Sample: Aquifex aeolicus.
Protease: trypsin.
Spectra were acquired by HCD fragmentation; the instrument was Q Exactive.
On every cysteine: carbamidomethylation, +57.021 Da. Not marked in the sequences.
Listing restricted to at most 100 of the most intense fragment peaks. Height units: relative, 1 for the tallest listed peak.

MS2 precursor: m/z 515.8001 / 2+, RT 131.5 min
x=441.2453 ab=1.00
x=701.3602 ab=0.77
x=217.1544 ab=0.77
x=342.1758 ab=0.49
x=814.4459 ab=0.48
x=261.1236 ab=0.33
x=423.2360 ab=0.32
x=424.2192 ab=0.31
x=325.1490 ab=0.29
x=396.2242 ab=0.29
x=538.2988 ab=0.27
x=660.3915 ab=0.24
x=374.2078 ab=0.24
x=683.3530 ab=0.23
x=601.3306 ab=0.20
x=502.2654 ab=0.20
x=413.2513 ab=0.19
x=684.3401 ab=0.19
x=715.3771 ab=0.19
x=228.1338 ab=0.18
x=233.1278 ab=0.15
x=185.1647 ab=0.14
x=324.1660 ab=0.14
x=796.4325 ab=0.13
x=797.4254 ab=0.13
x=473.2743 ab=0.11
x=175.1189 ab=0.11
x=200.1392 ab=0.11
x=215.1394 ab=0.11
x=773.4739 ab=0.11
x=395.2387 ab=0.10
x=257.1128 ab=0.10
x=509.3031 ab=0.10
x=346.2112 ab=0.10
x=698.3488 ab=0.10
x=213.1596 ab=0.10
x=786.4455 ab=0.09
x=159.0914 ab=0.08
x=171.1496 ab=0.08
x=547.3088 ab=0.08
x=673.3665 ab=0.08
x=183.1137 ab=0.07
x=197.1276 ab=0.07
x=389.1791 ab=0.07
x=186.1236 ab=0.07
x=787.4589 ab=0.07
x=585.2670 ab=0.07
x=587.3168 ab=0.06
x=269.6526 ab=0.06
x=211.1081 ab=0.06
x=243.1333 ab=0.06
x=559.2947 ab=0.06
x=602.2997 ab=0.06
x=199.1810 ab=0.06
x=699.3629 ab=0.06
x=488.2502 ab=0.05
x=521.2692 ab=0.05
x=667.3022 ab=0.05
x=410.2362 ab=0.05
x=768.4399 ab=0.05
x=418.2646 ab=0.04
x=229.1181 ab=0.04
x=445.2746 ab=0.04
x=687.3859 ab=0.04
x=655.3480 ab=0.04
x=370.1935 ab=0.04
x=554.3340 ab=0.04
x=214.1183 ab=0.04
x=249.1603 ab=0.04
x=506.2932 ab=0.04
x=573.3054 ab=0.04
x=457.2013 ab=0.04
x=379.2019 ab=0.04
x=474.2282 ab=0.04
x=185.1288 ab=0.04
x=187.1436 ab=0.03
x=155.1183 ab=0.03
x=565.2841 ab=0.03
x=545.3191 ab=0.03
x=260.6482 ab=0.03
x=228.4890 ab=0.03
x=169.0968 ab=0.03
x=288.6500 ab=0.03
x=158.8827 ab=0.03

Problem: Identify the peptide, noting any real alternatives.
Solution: QVNVPYIVV, firm

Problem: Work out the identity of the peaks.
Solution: 217.1544 = y2; 228.1338 = b2; 342.1758 = b3; 441.2453 = b4; 538.2988 = b5; 701.3602 = b6; 814.4459 = b7; 786.4455 = y7-17; 211.1081 = b2-17; 324.1660 = b3-18; 325.1490 = b3-17; 423.2360 = b4-18; 424.2192 = b4-17; 521.2692 = b5-17; 683.3530 = b6-18; 684.3401 = b6-17; 796.4325 = b7-18; 797.4254 = b7-17; 200.1392 = a2; 413.2513 = a4; 673.3665 = a6; 185.1647 = int. IV-28; 186.1236 = int. VN-28; 197.1276 = int. VP; 213.1596 = int. IV; 214.1183 = int. VN; 233.1278 = int. PY-28; 261.1236 = int. PY; 374.2078 = int. PYI; 410.2362 = int. VNVP; 473.2743 = int. VPYI

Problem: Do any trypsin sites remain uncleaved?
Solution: Count: 0.

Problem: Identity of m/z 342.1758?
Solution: It is b3 at m/z 342.1758: the first 3 residues (QVN), charge 1+.